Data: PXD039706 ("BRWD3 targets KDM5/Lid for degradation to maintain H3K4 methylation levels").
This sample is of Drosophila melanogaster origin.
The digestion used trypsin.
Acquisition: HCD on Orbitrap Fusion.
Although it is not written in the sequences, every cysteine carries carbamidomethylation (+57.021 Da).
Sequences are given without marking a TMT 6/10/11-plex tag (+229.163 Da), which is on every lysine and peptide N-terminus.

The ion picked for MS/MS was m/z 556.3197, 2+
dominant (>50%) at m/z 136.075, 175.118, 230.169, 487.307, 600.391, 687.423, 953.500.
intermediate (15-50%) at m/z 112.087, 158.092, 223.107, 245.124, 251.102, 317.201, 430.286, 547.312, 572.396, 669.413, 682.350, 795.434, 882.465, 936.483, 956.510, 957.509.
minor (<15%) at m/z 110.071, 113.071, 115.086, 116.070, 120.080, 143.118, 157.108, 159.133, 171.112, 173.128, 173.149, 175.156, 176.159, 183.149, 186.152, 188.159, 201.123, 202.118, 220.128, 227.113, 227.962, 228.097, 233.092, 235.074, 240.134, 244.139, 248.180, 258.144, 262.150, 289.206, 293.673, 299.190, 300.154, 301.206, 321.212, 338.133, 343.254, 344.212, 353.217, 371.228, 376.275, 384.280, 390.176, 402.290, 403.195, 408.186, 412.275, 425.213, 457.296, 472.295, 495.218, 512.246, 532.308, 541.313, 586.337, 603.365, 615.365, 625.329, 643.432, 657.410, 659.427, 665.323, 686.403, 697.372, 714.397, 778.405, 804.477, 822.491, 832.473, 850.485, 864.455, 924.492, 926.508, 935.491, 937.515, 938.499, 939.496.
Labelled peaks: 136.075 (Y immonium) | 175.118 (y1) | 230.169 (whole tag) | 687.423 (b5) | 487.307 (b3) | 600.391 (b4) | 317.201 (b1) | 245.124 (y2-NH3) | 158.092 (y1-NH3) | 682.350 (y6) | 669.413 (b5-H2O) | 572.396 (a4) | 795.434 (y7) | 547.312 (parent-H2O 2+) | 112.087 (R-NH3 immonium) | 430.286 (b2) | 223.107 (int(SY-CO)) | 251.102 (int(SY)) | 289.206 (a1) | 402.290 (a2) | 659.427 (a5) | 408.186 (y3-NH3) | 258.144 (int(GLS)) | 822.491 (a6) | 262.150 (y2) | 850.485 (b6) | 512.246 (y4) | 425.213 (y3) | 495.218 (y4-NH3) | 665.323 (y6-NH3) | 937.515 (b7) | 625.329 (y5) | 171.112 (int(IG)) | 240.134 (int(GLS-H2O)) | 832.473 (b6-H2O) | 143.118 (int(IG-CO)) | 338.133 (int(SYS)) | 233.092 (int(SY-H2O)) | 157.108 (y1-H2O) | 201.123 (int(LS)) | 412.275 (b2-H2O) | 173.128 (int(LS-CO)) | 244.139 (y2-H2O) | 371.228 (int(IGLS)) | 778.405 (y7-NH3)
Top candidate: SIGLSYSR
How sure: almost certain, 99%
Formula: C46[13C]4H83N12[15N]O15; Error: +1.1 ppm; Matched intensity: 67%; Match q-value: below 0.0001; Protein: Probable 26S proteasome non-ATPase regulatory subunit 3 (Rpn3, P25161); Location: 370-377; Taxon: Drosophila melanogaster; Measured neutral mass: 1110.625 Da; Order not fixed by the main ion series: none